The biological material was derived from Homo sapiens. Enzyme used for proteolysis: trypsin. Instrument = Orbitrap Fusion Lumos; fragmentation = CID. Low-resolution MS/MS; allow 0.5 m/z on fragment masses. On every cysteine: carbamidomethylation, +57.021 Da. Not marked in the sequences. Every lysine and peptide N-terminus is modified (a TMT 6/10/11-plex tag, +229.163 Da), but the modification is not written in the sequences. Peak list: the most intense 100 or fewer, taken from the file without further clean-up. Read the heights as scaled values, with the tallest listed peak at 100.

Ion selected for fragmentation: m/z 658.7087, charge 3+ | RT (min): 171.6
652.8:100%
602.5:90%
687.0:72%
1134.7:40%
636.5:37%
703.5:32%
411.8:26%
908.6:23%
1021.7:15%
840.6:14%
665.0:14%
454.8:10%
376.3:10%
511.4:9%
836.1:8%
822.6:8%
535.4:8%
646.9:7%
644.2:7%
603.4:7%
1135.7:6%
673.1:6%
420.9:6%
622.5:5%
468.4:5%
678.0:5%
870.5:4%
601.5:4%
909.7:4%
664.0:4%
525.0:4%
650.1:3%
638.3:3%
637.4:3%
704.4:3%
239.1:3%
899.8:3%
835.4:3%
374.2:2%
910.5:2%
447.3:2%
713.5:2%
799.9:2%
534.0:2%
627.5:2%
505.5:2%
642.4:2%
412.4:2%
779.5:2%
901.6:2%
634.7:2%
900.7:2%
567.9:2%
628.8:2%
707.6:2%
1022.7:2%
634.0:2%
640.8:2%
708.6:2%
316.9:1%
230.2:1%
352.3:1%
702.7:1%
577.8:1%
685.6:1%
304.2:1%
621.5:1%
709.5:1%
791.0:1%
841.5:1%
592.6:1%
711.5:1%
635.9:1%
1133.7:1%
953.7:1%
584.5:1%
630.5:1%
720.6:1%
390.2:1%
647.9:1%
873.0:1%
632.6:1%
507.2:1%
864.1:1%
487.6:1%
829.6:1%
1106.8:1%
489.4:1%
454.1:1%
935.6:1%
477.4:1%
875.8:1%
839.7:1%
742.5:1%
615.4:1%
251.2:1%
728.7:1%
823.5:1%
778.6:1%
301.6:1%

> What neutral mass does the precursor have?
1973.104 Da, from (m/z − 1.00728) × 3.

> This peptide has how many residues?
13 residues long.

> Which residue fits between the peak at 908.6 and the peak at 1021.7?
They sit 113.1 apart, and that matches leucine or isoleucine (L/I) (residue mass 113.1).

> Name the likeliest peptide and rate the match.
SAFPFELLHTPEK (99%)

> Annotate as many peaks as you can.
376.3 = y1, 420.9 = y5²⁺, 454.8 = b6²⁺, 505.5 = y2, 511.4 = b7²⁺, 534.0 = y7²⁺, 535.4 = b3, 602.5 = y3, 603.4 = y3 isotope, 627.5 = b9-H2O²⁺, 636.5 = b9²⁺, 652.8 = precursor-H2O³⁺, 678.0 = b10-H2O²⁺, 687.0 = b10²⁺, 703.5 = y4, 704.4 = y4 isotope, 779.5 = b5, 822.6 = y5-H2O, 823.5 = y5-H2O isotope, 840.6 = y5, 841.5 = y5 isotope, 908.6 = b6, 909.7 = b6 isotope, 1021.7 = b7, 1022.7 = b7 isotope, 1134.7 = b8, 1135.7 = b8 isotope

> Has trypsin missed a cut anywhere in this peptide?
There are none.

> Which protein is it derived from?
Epoxide hydrolase 1 (EPHX1, P07099), residues 399 to 411.